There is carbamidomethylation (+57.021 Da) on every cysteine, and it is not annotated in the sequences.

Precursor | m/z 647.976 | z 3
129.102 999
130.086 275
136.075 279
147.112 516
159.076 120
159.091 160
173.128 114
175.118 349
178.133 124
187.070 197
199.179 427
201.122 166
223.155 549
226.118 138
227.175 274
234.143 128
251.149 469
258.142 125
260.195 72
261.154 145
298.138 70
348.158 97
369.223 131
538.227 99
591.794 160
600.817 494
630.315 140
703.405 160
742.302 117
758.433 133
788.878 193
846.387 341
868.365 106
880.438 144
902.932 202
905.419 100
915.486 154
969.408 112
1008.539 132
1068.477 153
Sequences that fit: {"HLDSSSN(deam)ERPDISSIQR": "90%"}
Bonds covered: 7 of 16 | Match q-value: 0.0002 | Protein match: Cytosolic purine 5'-nucleotidase (Nt5c2, Q3V1L4) | Species: Mus musculus | Neutral mass: 1940.906 Da | Residues whose order the peaks leave open: S4-N7, E8-R9, P10-D11, I12-Q16
Annotation: 175.12 is y_1, 223.16 is a_2, 251.15 is b_2, 600.82 is y_10²⁺, 703.41 is y_6, 742.30 is b_7, 788.88 is y_14²⁺, 846.39 is y_15²⁺, 902.93 is y_16²⁺, 915.49 is y_8

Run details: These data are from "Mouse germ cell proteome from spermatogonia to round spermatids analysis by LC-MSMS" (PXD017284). Sample from Mus musculus. Experimental condition: material: male germ cells; fraction: fraction 1. Proteolysis was carried out with trypsin. MS2 spectra: HCD, acquired on Q Exactive HF.